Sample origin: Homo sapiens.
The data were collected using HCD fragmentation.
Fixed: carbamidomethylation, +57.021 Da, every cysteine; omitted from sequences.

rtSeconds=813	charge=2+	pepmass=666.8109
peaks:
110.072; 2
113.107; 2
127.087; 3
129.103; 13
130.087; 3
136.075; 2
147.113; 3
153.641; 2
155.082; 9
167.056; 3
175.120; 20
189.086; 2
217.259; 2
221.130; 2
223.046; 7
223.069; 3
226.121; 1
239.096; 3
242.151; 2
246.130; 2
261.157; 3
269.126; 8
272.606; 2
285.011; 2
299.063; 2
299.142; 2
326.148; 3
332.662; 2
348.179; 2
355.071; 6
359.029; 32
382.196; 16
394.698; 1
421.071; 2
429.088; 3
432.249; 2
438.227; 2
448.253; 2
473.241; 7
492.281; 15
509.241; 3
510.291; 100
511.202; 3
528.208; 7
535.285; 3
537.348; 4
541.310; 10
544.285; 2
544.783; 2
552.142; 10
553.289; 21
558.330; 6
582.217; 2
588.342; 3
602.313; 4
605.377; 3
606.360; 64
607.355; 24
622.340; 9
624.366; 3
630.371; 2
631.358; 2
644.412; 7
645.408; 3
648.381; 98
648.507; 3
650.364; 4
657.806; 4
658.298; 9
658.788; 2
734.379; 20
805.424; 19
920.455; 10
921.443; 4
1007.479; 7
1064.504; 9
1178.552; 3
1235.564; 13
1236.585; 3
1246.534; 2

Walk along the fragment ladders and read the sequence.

For precursor m/z 666.8109 and charge 2+: neutral mass 1331.607 Da.

With water plus a proton (19.018) as the starting point, the y ladder from the C-terminus reads:
y1 175.120: +156.102 = R
y 448.253: +273.133 = possibly C(+57.02) + L/I
y 535.285: +87.032 = S
y 734.379: +199.094 = possibly A + Q
y 805.424: +71.045 = A
y 920.455: +115.031 = D
y 1007.479: +87.024 = S
y 1064.504: +57.025 = G
y 1178.552: +114.048 = N
y 1235.564: +57.012 = G
From the final y ion to the full peptide (MH+): 97.05 = P

b ladder as read from the N-terminus, with a proton (1.007) as the base:
b2 155.082: +154.075 = possibly G + P
b3 269.126: +114.044 = N
b4 326.148: +57.022 = G
b6 528.208: +202.060 = possibly A + M, or D + S

The steps fix PGNGSDA[199.094 Da]S[273.133 Da]R, where a mass stands for residues that they leave open.

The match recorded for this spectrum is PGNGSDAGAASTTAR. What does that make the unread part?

199.094 = GAA (calculated 199.096)
273.133 = TTA (calculated 273.132)
Total: 1331.607 Da calculated, 1331.607 Da from the precursor.

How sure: very strong, 99%
Fragment annotation:
127.087: a_2
155.082: b_2
175.120: y_1
269.126: b_3
326.148: b_4
394.698: y_9-NH3^2
448.253: y_4
528.208: b_6
535.285: y_5
582.217: b_7-NH3
657.806: precursor-H2O^2
658.298: precursor-NH3^2
734.379: y_8
805.424: y_9
920.455: y_10
1007.479: y_11
1064.504: y_12
1178.552: y_13
1235.564: y_14